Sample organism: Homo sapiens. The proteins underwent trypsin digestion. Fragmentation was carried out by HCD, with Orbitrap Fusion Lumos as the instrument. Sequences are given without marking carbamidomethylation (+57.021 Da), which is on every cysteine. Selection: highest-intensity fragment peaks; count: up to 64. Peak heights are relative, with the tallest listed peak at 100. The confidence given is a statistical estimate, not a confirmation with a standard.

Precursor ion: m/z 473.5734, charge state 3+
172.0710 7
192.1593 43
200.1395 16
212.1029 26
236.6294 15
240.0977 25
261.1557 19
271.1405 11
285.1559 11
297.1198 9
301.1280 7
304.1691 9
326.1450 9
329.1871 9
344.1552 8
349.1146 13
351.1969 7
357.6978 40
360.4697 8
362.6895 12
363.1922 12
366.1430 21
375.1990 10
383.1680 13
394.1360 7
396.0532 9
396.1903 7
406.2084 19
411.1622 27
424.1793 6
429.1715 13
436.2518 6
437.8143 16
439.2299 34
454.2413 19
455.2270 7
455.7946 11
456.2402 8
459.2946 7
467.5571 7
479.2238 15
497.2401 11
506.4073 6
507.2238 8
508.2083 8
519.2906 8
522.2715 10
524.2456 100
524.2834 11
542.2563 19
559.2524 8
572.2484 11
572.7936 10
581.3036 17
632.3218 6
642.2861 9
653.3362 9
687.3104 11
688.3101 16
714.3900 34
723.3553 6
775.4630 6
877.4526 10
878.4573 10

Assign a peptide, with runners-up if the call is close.
EQGNIYK(+114.04)PNNK (99%)

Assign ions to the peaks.
int GN 172.0710
int PN 212.1029
y4 2+ 236.6294
b2-H2O 240.0977
y2 261.1557
int GNI 285.1559
b3-H2O 297.1198
int PNN 326.1450
y5 2+ 357.6978
y3 375.1990
int YK(+114.04) 406.2084
b4-H2O 411.1622
b4 429.1715
y6 2+ 439.2299
y4-H2O 454.2413
y4-NH3 455.2270
int IYK(+114.04) 519.2906
b5-H2O 524.2456
b5 542.2563
y9-NH3 2+ 572.7936
y9 2+ 581.3036
b6-H2O 687.3104
y5 714.3900
y6 877.4526
y6 M+1 878.4573